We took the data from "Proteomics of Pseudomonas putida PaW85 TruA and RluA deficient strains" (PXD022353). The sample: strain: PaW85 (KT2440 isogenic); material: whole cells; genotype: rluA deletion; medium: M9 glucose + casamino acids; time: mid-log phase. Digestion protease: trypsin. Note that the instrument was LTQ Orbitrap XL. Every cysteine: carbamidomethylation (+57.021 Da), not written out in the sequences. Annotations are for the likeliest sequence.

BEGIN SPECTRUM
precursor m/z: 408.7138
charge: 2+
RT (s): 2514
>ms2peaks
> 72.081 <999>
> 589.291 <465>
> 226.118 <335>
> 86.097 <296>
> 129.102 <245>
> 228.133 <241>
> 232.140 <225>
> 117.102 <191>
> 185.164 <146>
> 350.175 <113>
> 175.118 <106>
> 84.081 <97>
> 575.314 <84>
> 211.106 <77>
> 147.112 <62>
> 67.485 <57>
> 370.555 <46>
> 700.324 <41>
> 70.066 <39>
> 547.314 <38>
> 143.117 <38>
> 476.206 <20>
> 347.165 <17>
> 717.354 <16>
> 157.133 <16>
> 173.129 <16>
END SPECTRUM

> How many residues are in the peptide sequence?
A total of 7 residues.

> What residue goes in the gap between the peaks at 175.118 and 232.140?
A gap of 57.022 fits glycine (G), residue mass 57.021.

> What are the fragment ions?
- 72.081: imm V
- 86.097: imm L/I
- 175.118: y1
- 211.106: b2-NH3
- 228.133: b2
- 232.140: y2
- 347.165: y3
- 350.175: y6-H2O++
- 476.206: y4
- 589.291: y5
- 700.324: y6-NH3
- 717.354: y6

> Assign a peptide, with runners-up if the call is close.
VQLEDGR
Posterior probability: 99%
Competing matches: none in contention